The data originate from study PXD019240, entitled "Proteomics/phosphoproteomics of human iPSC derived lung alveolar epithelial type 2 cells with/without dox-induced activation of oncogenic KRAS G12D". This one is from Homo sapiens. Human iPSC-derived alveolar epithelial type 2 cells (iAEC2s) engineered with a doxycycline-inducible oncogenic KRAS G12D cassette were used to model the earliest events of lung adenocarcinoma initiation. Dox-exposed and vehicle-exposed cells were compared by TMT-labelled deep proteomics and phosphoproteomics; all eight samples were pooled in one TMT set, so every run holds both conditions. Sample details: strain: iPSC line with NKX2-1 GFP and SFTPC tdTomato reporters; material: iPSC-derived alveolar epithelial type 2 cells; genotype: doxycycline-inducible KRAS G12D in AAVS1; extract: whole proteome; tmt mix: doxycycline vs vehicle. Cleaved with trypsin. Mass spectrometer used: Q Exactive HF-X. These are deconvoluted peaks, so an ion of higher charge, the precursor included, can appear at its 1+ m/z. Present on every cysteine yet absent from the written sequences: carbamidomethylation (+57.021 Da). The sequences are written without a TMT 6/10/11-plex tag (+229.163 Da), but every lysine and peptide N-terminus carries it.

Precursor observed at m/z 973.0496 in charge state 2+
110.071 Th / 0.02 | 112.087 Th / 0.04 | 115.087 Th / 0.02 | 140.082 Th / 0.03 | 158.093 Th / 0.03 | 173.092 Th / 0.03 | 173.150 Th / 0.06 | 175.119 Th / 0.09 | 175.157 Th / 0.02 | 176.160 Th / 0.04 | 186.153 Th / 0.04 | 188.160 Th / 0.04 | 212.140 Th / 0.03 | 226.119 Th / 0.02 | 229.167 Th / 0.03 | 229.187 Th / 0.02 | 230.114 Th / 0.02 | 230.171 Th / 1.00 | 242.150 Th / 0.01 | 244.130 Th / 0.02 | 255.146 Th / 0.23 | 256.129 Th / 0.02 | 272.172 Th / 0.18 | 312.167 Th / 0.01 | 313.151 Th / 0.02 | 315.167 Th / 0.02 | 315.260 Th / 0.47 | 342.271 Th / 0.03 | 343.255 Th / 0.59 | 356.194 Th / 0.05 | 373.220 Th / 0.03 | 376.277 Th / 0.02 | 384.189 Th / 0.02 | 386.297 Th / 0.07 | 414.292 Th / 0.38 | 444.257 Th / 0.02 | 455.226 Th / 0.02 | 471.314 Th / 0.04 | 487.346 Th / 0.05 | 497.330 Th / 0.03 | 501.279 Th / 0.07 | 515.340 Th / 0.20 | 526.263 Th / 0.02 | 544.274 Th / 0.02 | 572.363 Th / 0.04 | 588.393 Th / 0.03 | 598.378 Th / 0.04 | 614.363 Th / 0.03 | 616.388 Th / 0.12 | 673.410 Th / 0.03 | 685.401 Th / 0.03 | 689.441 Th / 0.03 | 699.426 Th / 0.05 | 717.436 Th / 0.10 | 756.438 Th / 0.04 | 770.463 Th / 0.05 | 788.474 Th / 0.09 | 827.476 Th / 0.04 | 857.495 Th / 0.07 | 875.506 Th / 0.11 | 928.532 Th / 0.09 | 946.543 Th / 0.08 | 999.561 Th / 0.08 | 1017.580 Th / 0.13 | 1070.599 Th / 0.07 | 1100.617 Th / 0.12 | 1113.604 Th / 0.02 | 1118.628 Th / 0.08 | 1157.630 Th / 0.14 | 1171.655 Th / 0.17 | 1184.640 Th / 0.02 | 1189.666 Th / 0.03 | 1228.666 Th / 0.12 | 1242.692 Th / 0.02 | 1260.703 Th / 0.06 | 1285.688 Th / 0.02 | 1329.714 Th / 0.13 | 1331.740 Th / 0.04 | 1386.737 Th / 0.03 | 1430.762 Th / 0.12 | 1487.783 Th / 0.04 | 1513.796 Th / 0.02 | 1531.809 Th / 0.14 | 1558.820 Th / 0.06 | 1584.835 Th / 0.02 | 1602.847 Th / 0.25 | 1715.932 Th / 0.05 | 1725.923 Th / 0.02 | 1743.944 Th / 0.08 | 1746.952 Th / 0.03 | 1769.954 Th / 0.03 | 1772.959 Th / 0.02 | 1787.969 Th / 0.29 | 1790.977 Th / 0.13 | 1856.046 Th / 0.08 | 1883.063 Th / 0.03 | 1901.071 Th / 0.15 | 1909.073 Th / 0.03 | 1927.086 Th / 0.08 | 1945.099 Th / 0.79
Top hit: IATTTASAATAAAIGATPR
Confidence: high
Modified residues: only the fixed ones | Chemical formula: C80[13C]4H146N23[15N]O28 | Monoisotopic mass: 1944.0843 Da | Bond coverage: 18 of 18 | Protein: Nuclear mitotic apparatus protein 1 (NUMA1, Q14980) | Species: Homo sapiens | Order not fixed by the main ion series: none
Interpreted peaks: 175.119 (y1); 272.172 (y2); 373.220 (y3); 444.257 (y4); 501.279 (y5); 614.363 (y6); 685.401 (y7); 756.438 (y8); 827.476 (y9); 928.532 (y10); 999.561 (y11); 1070.599 (y12); 1157.630 (y13); 1228.666 (y14); 1329.714 (y15); 1430.762 (y16); 1531.809 (y17); 1602.847 (y18); 343.255 (b1); 414.292 (b2); 515.340 (b3); 616.388 (b4); 717.436 (b5); 788.474 (b6); 875.506 (b7); 946.543 (b8); 1017.580 (b9); 1118.628 (b10); 1189.666 (b11); 1260.703 (b12); 1331.740 (b13); 158.093 (y1-NH3); 255.146 (y2-NH3); 356.194 (y3-NH3); 1513.796 (y17-H2O); 1584.835 (y18-H2O); 497.330 (b3-H2O); 598.378 (b4-H2O); 699.426 (b5-H2O); 770.463 (b6-H2O); 857.495 (b7-H2O); 1100.617 (b10-H2O); 1171.655 (b11-H2O); 1242.692 (b12-H2O); 315.260 (a1); 386.297 (a2); 487.346 (a3); 588.393 (a4); 689.441 (a5); 1945.099 (p); 173.092 (int. AT); 226.119 (int. AAT-H2O); 230.114 (int. ASA); 242.150 (int. AIG); 244.130 (int. AAT); 315.167 (int. AATA); 112.087 (immonium R-NH3); 230.171 (tag ion)